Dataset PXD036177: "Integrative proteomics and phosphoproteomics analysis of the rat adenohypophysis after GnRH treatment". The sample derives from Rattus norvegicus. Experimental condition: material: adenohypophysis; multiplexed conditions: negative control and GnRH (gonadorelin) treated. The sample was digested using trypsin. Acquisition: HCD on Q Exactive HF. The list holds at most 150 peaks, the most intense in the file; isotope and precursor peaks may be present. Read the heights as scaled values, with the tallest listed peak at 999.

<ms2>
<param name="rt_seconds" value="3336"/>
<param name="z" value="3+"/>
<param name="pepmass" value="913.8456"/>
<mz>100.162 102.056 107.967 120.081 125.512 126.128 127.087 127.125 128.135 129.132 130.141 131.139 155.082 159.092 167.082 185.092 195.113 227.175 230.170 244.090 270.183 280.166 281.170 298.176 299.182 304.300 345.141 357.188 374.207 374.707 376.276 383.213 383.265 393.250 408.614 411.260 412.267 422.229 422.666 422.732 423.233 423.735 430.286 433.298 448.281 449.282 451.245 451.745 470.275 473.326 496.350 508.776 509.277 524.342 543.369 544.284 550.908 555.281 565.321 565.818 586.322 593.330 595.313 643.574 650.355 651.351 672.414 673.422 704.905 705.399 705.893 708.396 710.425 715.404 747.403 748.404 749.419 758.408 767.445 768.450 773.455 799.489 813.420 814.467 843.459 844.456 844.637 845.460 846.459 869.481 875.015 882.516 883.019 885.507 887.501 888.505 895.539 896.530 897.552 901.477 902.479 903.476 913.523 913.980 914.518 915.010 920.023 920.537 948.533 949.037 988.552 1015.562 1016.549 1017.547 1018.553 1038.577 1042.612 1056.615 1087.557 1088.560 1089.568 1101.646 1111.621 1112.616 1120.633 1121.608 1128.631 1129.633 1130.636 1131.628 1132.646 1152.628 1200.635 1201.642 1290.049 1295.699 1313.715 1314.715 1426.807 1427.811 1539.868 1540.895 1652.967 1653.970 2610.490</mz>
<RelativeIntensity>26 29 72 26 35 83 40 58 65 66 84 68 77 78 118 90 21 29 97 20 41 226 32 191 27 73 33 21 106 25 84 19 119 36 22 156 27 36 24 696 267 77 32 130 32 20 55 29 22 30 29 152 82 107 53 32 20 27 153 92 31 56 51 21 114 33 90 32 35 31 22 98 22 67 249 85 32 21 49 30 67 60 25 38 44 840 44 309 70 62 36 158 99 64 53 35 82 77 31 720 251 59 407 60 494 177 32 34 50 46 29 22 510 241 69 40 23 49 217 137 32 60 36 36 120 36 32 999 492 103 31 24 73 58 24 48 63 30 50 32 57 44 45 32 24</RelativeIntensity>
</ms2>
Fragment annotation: {"376.276": "y(1) +K(+229.16)", "433.298": "y(2) +G", "593.330": "y(3) +C(+57.02)", "650.355": "y(4) +G", "747.403": "y(5) +P", "374.207": "y(5)++", "844.456": "y(6) +P", "422.732": "y(6)++", "901.477": "y(7) +G", "451.245": "y(7)++", "1087.557": "y(8) +W", "544.284": "y(8)++", "1200.635": "y(9) +L", "430.286": "b(2) +(+229.16)-SL", "543.369": "b(3) +L", "672.414": "b(4) +E", "773.455": "b(5) +T", "887.501": "b(6) +N", "1016.549": "b(7) +E", "1129.633": "b(8) +I", "1313.715": "b(10) +PS", "1426.807": "b(11) +L", "1652.967": "b(13) +IL", "1111.621": "b(8)-H2O", "1112.616": "b(8)-NH3", "1295.699": "b(10)-H2O", "988.552": "a(7)", "127.087": "internal GP-CO", "155.082": "internal GP", "167.082": "internal PS-H2O", "185.092": "internal PS", "195.113": "internal PP", "227.175": "internal LL", "280.166": "internal IPS-H2O", "298.176": "internal IPS", "345.141": "internal ETN", "411.260": "internal IPSL", "470.275": "internal ILWG", "524.342": "internal PSLIL", "710.425": "internal PSLILW", "102.056": "E immonium", "159.092": "W immonium", "230.170": "whole tag", "126.128": "tag reporter", "127.125": "tag reporter", "128.135": "tag reporter", "129.132": "tag reporter", "130.141": "tag reporter", "131.139": "tag reporter", "281.170": "internal IPS-H2O isotope", "299.182": "internal IPS isotope", "374.707": "y(5)++ isotope", "412.267": "internal IPSL isotope", "423.233": "y(6)++ isotope", "423.735": "y(6)++ 2nd isotope", "451.745": "y(7)++ isotope", "673.422": "b(4) isotope", "748.404": "y(5) isotope", "845.460": "y(6) isotope", "846.459": "y(6) 2nd isotope", "888.505": "b(6) isotope", "902.479": "y(7) isotope", "903.476": "y(7) 2nd isotope", "1017.547": "b(7) isotope", "1018.553": "b(7) 2nd isotope", "1088.560": "y(8) isotope", "1089.568": "y(8) 2nd isotope", "1130.636": "b(8) isotope", "1201.642": "y(9) isotope", "1314.715": "b(10) isotope", "1427.811": "b(11) isotope", "1653.970": "b(13) isotope"}
Peptide candidates: {"(+229.16)-SLLETNEIPSLILWGPPGC(+57.02)GK(+229.16)": "99%"}
Modifications: a TMT 6/10/11-plex tag on the N-terminus, carbamidomethylation on C19 and a TMT 6/10/11-plex tag on K21; Monoisotopic mass: 2738.5083 Da; Precursor error: +2.4 ppm; Matched intensity: 68%; Backbone bonds with an ion: 18 of 20; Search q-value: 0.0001; Protein: ATPase WRNIP1 (Wrnip1, Q8CG07); Residues: 249-269; Taxon: Rattus norvegicus; Order not shown by the fragments: S1-L2, P9-S10